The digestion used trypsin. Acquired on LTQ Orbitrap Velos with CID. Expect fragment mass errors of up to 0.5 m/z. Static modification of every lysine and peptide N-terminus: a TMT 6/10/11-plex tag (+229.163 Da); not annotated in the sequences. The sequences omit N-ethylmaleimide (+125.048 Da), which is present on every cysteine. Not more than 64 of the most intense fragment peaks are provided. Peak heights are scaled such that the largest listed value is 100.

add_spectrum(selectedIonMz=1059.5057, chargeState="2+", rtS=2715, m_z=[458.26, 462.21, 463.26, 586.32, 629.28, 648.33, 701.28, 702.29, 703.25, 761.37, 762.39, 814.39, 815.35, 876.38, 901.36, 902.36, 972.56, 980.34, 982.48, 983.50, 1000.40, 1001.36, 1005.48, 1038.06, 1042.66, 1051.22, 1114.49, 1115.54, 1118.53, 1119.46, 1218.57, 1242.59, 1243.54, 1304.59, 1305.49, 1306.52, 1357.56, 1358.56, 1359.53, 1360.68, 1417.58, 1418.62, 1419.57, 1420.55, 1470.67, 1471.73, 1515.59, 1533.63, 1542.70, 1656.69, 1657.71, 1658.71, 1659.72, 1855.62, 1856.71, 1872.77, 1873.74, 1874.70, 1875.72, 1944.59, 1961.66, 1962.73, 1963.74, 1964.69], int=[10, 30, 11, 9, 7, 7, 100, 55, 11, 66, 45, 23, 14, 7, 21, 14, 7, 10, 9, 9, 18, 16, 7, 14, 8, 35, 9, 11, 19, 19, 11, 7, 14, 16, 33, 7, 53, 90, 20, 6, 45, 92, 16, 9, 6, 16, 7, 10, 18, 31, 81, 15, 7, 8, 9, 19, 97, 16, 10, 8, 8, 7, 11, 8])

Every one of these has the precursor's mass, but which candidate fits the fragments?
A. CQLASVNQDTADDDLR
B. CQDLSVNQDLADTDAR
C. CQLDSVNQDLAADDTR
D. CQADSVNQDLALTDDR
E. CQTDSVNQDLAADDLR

B. Totals of matched b and y ions: 3 for A, 19 for B, 15 for C, 2 for D and 2 for E.

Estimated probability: 99%
Annotated peaks:
b1 458.26
y4 462.21
y4 iso1 463.26
b2 586.32
y6 648.33
b3 701.28
b3 iso1 702.29
y7 761.37
b4 814.39
b4 iso1 815.35
y8 876.38
b5 901.36
b5 iso1 902.36
a6 972.56
b6-18 982.48
b6-17 983.50
b6 1000.40
b7 1114.49
y10 1118.53
b8 1242.59
y12 1304.59
b9 1357.56
y13 1417.58
b10 1470.67
y14-17 1515.59
b12 1656.69
b14-17 1855.62
b14-17 iso1 1856.71
b14 1872.77